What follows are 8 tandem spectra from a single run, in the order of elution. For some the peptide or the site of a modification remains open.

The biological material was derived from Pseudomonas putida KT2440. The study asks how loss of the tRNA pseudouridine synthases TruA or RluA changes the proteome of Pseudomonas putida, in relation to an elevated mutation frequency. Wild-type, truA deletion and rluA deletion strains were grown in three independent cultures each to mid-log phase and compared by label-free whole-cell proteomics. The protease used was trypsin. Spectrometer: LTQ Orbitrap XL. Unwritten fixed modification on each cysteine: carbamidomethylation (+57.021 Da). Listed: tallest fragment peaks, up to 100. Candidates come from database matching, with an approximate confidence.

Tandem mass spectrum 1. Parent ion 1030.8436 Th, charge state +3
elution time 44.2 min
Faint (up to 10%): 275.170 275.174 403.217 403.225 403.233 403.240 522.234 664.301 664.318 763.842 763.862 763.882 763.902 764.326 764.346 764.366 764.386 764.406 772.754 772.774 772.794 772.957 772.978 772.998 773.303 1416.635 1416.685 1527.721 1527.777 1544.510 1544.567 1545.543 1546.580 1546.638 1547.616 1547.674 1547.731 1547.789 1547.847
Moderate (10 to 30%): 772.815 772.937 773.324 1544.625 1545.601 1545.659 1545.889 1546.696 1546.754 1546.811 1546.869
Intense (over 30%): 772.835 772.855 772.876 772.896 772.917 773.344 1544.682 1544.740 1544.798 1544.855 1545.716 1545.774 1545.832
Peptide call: no peptide assigned

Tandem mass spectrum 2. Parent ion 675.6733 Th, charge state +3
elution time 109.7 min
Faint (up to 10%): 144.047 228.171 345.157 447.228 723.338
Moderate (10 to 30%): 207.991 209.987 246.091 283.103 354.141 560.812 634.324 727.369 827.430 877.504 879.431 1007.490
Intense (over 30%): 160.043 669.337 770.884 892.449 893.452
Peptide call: QGNALSWATSGGSGFRGSRK picked at isotope +1
Posterior probability: 60%
Interpreted peaks:
y15++ 770.884
precursor-H2O+++ 669.337
b4-NH3 354.141
y13++ 634.324
b3-NH3 283.103
y14++ 727.369
y16++ 827.430
internal-SWA 345.157

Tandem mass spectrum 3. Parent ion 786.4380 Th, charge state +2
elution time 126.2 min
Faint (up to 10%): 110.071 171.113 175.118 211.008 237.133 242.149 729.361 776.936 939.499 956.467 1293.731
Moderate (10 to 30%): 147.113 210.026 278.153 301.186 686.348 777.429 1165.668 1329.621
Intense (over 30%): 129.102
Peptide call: VAAAGLNRADLLQMK picked at isotope +1
Posterior probability: 90%
Interpreted peaks:
y1-H2O 129.102
y1 147.113
y2 278.153
precursor-NH3++ 777.429
b12 1165.668
b10 939.499
b13 1293.731
precursor-H2O++ 776.936
b2 171.113
b3 242.149

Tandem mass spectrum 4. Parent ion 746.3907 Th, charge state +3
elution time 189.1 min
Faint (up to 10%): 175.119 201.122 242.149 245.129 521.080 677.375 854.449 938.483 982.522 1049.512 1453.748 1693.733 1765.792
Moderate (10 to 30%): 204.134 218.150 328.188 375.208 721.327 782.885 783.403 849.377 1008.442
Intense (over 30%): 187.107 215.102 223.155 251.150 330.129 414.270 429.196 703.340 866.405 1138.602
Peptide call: DVDVLIQTDVGVQALASHPMK picked at isotope +1
Posterior probability: 85%
Interpreted peaks:
a2 187.107
b3 330.129
b2 215.102
y11 1138.602
b4 429.196
y3 375.208
y15-NH3++ 782.885
internal-DVL 328.188
y8 854.449
b14 1453.748
internal-IQ 242.149

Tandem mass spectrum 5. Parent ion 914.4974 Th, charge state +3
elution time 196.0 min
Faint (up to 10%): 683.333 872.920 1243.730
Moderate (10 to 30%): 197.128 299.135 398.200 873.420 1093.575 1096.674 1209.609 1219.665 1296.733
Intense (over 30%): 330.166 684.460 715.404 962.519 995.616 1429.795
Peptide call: KVDAGPN(deam)GGKLEFEAETPVDPLTLIK picked at isotope +2
Posterior probability: 30%
Alternative assignments: KVDAGPNGGKLEFEAETPVDPLTLIK picked at isotope +3, probability 15%; KVDAGPNGGKIEFEAETPVDPLTLIK picked at isotope +3, probability 15%
Interpreted peaks under the best match:
y9 995.616
y6 684.460
y10 1096.674
b17++ isotope 873.420
y12 1296.733
b17++ 872.920
b7 683.333

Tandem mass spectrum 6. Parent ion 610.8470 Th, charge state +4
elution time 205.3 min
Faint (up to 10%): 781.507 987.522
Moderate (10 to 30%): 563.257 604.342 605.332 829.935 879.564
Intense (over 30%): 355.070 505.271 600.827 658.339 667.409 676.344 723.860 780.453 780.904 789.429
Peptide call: ATGKPLVLVLMN(deam)GRPLSISWER picked at isotope +2
Posterior probability: 65%
Interpreted peaks:
y12++ 723.860
y11++ 658.339
y10++ 600.827
b7 667.409
b9 879.564
y14++ 829.935
y8 987.522

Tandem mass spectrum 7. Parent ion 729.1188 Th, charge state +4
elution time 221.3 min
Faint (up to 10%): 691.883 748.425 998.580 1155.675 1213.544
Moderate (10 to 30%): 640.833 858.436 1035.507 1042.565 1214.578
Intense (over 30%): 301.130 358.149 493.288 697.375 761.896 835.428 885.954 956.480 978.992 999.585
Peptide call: RQPISTGSEWTFELIQTYDREISR picked at isotope +1
Posterior probability: 90%
Interpreted peaks:
y13++ 835.428
y14++ 885.954
y15++ 978.992
b9 956.480
y12++ 761.896
y11++ 697.375
y10++ 640.833

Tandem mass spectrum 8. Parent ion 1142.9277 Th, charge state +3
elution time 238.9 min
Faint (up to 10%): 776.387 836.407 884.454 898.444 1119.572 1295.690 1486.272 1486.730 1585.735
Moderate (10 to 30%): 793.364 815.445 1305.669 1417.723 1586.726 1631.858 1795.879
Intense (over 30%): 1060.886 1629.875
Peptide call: LMPLHKDLFCESNPIPVKWALVEMGLMQK picked at isotope +2
Posterior probability: 50%
Alternative assignments: LM(ox)PLHKDLFCEANPIPVKWALVEMGLMQK picked at isotope +2, probability 10%
Different peptides fit this precursor.
Interpreted peaks under the best match:
y14 1629.875
y27+++ 1060.886
y14++ 815.445
b13++ 793.364
b15 1795.879
y11 1305.669
b13 isotope 1586.726
b15++ 898.444
y10 1119.572
y7 836.407
y22++ 1295.690
b13 1585.735